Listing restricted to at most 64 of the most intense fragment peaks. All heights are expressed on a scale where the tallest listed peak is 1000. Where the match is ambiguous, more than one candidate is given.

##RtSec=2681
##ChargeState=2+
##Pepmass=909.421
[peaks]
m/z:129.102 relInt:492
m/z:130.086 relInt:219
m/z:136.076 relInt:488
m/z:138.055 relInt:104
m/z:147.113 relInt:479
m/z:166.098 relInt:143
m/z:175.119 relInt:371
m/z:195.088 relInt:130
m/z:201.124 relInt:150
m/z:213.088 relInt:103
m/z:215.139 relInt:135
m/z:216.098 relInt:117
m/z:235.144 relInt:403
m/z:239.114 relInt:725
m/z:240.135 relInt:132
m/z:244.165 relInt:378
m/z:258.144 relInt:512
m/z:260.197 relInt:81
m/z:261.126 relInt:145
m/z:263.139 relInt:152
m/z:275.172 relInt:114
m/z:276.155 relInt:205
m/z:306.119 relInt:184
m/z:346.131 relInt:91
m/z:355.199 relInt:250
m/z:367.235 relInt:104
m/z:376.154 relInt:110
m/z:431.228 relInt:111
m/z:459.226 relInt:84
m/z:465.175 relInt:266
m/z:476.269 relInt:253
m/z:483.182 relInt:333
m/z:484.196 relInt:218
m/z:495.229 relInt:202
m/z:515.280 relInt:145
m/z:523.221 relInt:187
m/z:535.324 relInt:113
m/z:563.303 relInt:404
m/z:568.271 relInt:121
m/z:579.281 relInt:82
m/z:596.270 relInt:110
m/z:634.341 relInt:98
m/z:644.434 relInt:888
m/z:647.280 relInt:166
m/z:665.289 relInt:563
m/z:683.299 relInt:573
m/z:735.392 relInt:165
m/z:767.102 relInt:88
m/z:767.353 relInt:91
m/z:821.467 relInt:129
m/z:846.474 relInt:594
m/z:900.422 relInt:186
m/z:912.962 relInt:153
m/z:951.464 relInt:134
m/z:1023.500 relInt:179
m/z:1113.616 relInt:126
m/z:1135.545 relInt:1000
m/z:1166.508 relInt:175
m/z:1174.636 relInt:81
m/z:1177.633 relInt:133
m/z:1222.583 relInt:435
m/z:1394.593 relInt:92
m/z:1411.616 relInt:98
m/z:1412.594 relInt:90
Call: HTEDLSPSSETASSIEK
How sure: 0.99
Modified residues: none
Theoretical neutral mass: 1816.8327 Da
Protein's organism: Schistosoma mansoni
Assignments:
- y1-H2O, 129.102
- y1-NH3, 130.086
- y1, 147.113
- internal-LS, 201.124
- b2, 239.114
- y2-H2O, 258.144
- y2, 276.155
- b4-H2O, 465.175
- y4, 476.269
- b4, 483.182
- y5, 563.303
- y11^2, 568.271
- b5, 596.270
- y6, 634.341
- b6-H2O, 665.289
- b6, 683.299
- y7, 735.392
- prec-H2O^2, 900.422
- y9, 951.464
- y11, 1135.545
- b11-H2O, 1166.508
- y12, 1222.583

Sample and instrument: Taxonomy: Schistosoma mansoni. Conditions of this sample: material: male head; time: adult, 45 days after mouse infection; sex: male. The enzyme used for digestion was trypsin.